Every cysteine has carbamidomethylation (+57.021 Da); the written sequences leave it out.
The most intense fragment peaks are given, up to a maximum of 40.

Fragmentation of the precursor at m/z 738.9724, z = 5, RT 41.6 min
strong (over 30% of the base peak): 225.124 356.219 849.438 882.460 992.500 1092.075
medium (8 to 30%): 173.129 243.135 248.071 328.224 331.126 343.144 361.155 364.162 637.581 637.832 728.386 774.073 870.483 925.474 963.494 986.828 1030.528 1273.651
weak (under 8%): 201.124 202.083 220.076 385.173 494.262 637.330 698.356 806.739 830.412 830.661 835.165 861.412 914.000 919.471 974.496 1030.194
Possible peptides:
* (ac)-SLICSISNEVPEHPCVSPVSNHVYERRLIEK: high, 90%
Measured neutral mass: 3689.826 Da
Order not fixed by the main ion series: S1-L2, C4-S5, P11-E12, P14-V16, P18-K31
Assigned peaks: 870.483 y14++; 914.000 y15++; 1092.075 y18++; 728.386 y18+++; 774.073 y19+++; 1273.651 y21++; 849.438 y21+++; 882.460 y22+++; 925.474 y23+++; 963.494 y24+++; 992.500 y25+++; 1030.194 y26+++; 243.135 b2; 356.219 b3; 225.124 b2-H2O; 698.356 b6-H2O; 328.224 a3; 173.129 internal SI-CO; 201.124 internal SI; 202.083 internal SN; 220.076 internal CS-CO; 248.071 internal CS; 331.126 internal SNE; 343.144 internal ICS-H2O; 361.155 internal ICS; 364.162 internal PEH; 1030.528 y26+++ isotope

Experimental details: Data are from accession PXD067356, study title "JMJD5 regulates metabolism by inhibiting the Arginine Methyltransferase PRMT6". The study covers Homo sapiens and Mus musculus. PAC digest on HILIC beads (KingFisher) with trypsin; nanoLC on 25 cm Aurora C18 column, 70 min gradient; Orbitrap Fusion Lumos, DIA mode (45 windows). Sample conditions: genotype: JMJD5 wild type. Protein digestion was performed with trypsin. These are HCD spectra acquired on Orbitrap Fusion Lumos.